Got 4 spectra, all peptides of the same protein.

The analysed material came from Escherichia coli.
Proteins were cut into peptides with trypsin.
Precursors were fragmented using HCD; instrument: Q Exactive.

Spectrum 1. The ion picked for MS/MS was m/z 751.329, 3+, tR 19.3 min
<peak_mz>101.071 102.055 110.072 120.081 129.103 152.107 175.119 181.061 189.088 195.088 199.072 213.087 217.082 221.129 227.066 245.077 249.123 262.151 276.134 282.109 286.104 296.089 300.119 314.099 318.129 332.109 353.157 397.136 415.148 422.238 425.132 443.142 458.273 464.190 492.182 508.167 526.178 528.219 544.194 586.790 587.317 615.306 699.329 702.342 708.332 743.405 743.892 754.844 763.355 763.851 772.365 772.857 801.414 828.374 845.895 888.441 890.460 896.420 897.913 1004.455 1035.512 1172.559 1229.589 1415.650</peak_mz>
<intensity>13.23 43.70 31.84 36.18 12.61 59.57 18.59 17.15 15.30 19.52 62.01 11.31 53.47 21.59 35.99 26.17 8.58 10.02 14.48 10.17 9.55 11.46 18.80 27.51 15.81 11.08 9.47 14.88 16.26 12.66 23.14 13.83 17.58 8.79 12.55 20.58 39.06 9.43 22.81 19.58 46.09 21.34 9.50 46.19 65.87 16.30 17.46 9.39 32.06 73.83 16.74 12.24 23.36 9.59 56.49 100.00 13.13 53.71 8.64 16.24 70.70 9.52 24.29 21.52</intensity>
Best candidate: EDSETFQGEGHFSVDEK(cr)SR (very strong, 99%)
Annotated peaks:
- immonium Q, 101.071
- a1, 102.055
- immonium H, 110.072
- immonium F, 120.081
- y1, 175.119
- int(GH), 195.088
- a2, 217.082
- y3-17^2, 221.129
- b2-18, 227.066
- b2, 245.077
- int(TF), 249.123
- y2, 262.151
- int(FQ), 276.134
- int(SET-18), 300.119
- b3-18, 314.099
- int(SET), 318.129
- b3, 332.109
- b4-18, 443.142
- y3, 458.273
- b5-18, 544.194
- y9^2, 586.790
- y4, 587.317
- y10^2, 615.306
- y12-18^2, 699.329
- y5, 702.342
- y12^2, 708.332
- y13-18^2, 763.355
- y13-17^2, 763.851
- y13^2, 772.365
- y6, 801.414
- y14^2, 845.895
- y7, 888.441
- y15^2, 896.420
- y17^2, 1004.455
- y8, 1035.512
- y9, 1172.559
- y10, 1229.589
- y12, 1415.650

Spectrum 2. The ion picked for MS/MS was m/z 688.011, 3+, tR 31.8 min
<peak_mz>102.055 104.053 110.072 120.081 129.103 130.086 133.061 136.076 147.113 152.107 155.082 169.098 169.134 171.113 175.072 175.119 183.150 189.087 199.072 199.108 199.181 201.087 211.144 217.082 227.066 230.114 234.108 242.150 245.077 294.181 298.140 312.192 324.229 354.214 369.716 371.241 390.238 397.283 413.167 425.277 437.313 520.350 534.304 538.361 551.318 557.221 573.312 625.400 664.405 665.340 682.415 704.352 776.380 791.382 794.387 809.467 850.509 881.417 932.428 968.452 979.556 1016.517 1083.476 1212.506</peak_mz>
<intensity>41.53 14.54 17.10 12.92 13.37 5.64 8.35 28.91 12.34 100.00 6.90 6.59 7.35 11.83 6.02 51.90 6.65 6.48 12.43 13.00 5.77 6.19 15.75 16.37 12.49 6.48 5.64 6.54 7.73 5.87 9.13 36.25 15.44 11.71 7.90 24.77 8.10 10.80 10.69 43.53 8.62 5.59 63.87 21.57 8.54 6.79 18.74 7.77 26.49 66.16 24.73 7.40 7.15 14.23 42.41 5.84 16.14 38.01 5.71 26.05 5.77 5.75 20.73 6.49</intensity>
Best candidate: TPLIISGPAEDSSEMYK(cr)R (very strong, 99%)
Annotated peaks:
- immonium E, 102.055
- immonium M, 104.053
- immonium Y, 136.076
- int(GP), 155.082
- int(PA), 169.098
- a2, 171.113
- int(SS), 175.072
- y1, 175.119
- int(PL-28), 183.150
- int(SE-28), 189.087
- int(SE-18), 199.072
- b2, 199.108
- int(AE), 201.087
- int(PL), 211.144
- int(SE), 217.082
- int(ED-18), 227.066
- int(ED), 245.077
- b3-18, 294.181
- int(PAE), 298.140
- b3, 312.192
- int(PLI), 324.229
- y2-17, 354.214
- y2, 371.241
- a4, 397.283
- int(PAED), 413.167
- b4, 425.277
- int(PLII), 437.313
- b5-18, 520.350
- y3, 534.304
- b5, 538.361
- b7-18, 664.405
- y4, 665.340
- b7, 682.415
- y5-18, 776.380
- y5, 794.387
- b9, 850.509
- y6, 881.417
- y7, 968.452
- b10, 979.556
- y8, 1083.476

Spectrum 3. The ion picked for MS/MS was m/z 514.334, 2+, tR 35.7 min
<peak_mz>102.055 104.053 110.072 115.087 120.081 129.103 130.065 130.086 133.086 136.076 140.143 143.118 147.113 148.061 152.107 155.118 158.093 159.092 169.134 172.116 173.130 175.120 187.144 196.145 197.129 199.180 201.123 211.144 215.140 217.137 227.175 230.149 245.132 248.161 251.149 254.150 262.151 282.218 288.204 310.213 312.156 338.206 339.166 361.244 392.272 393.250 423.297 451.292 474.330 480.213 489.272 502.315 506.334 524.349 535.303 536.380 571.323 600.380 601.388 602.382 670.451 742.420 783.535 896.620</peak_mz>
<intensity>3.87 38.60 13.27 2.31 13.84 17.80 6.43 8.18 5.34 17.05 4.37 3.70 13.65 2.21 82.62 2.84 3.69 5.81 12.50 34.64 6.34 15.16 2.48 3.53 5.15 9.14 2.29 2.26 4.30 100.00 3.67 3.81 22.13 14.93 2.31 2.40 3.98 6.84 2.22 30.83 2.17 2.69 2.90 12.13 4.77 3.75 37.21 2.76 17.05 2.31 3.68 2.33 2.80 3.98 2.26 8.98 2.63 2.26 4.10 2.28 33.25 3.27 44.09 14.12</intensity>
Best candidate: MLIK(cr)LLTK (very strong, 99%)
Annotated peaks:
- immonium M, 104.053
- y1-18, 129.103
- y1-17, 130.086
- y1, 147.113
- int(LT-28), 187.144
- int(LT-18), 197.129
- int(LI-28), 199.180
- int(LT), 215.140
- a2, 217.137
- int(LI), 227.175
- y2-18, 230.149
- b2, 245.132
- y2, 248.161
- int(IK(cr)-28), 282.218
- int(IK(cr)), 310.213
- y3, 361.244
- y6^2, 392.272
- int(LIK(cr)), 423.297
- y4, 474.330
- int(K(cr)LLT), 524.349
- int(LIK(cr)L), 536.380
- y5, 670.451
- y6, 783.535
- y7, 896.620

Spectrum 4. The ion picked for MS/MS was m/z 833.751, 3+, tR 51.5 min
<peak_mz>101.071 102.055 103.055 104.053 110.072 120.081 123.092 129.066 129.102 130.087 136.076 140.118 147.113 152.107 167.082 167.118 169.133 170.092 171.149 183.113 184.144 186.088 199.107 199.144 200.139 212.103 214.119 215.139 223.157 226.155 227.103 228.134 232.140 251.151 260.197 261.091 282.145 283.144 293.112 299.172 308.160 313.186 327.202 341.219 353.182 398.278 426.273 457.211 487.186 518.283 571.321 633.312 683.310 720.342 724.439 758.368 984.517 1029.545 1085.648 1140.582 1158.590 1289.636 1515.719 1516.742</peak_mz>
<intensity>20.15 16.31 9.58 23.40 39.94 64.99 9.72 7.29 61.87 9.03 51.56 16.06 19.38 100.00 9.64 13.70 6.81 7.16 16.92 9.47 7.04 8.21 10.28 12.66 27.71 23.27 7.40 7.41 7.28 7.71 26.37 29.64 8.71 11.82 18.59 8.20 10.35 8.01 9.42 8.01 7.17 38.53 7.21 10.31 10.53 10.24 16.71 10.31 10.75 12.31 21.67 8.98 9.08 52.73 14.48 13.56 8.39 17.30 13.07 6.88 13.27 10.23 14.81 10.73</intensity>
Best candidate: VVNIINAMEPEMEK(cr)LSDEELK (very strong, 99%)
Annotated peaks:
- immonium E, 102.055
- immonium M, 104.053
- y1-18, 129.102
- y1-17, 130.087
- y1, 147.113
- a2, 171.149
- b2, 199.144
- y2, 260.197
- int(INA), 299.172
- b3, 313.186
- int(VNI), 327.202
- int(NII), 341.219
- a4, 398.278
- b4, 426.273
- int(MEK(cr)), 457.211
- int(MEPE), 487.186
- y4, 518.283
- y5, 633.312
- int(PEMEK(cr)), 683.310
- y6, 720.342
- b7, 724.439
- y12^2, 758.368
- b9, 984.517
- y8, 1029.545
- y9-18, 1140.582
- y9, 1158.590
- y10, 1289.636
- y12, 1515.719

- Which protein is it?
  Protein translocase subunit SecA (secA, Q8X996).

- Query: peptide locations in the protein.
  MLIKLLTK (1-8), VVNIINAMEPEMEKLSDEELK (24-44), TPLIISGPAEDSSEMYKR (221-238), EDSETFQGEGHFSVDEKSR (252-270).

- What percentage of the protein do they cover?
  66/901 residues (7%).